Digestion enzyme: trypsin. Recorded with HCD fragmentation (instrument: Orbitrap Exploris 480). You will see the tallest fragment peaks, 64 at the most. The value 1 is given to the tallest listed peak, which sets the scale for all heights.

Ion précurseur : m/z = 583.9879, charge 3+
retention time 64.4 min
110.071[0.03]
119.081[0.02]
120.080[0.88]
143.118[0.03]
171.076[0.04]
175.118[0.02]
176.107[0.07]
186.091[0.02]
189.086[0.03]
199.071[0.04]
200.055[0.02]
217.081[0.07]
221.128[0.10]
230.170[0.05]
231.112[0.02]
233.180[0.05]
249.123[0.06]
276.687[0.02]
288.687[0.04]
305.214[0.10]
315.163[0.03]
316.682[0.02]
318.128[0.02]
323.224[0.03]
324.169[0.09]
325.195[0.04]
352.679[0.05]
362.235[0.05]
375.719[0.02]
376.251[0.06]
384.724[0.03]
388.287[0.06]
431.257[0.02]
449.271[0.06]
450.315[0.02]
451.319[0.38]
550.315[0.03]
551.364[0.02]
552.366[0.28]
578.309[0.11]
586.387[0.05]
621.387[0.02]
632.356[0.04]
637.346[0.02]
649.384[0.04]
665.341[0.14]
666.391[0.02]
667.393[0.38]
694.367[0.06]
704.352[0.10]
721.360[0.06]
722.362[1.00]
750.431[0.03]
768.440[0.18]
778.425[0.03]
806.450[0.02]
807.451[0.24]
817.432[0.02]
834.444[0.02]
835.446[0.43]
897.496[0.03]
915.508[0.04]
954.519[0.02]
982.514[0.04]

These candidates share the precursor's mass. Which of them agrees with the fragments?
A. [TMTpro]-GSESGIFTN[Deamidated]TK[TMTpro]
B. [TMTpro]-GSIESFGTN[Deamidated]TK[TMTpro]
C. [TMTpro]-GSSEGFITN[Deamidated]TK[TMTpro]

The peptide is [TMTpro]-GSESGIFTN[Deamidated]TK[TMTpro] (A).

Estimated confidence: 99%
Peak annotations:
y1 451.319
y2 552.366
y2^2 276.687
y3 667.393
y4 768.440
y4^2 384.724
y5 915.508
b1 362.235
b2 449.271
b3 578.309
b4 665.341
b5 722.362
b6 835.446
b7 982.514
y3-H2O 649.384
y3-H2O^2 325.195
y4-H2O 750.431
y4-H2O^2 375.719
y5-H2O 897.496
b2-H2O 431.257
b5-H2O 704.352
b6-H2O 817.432
a3 550.315
a4 637.346
a5 694.367
a6 807.451
a7 954.519
internal SE-CO 189.086
internal SE-H2O 199.071
internal SE 217.081
internal FT-CO 221.128
internal FT-H2O 231.112
internal FT 249.123
internal TN[Deamidated]T 318.128
F immonium 120.080
cleaved tag 305.214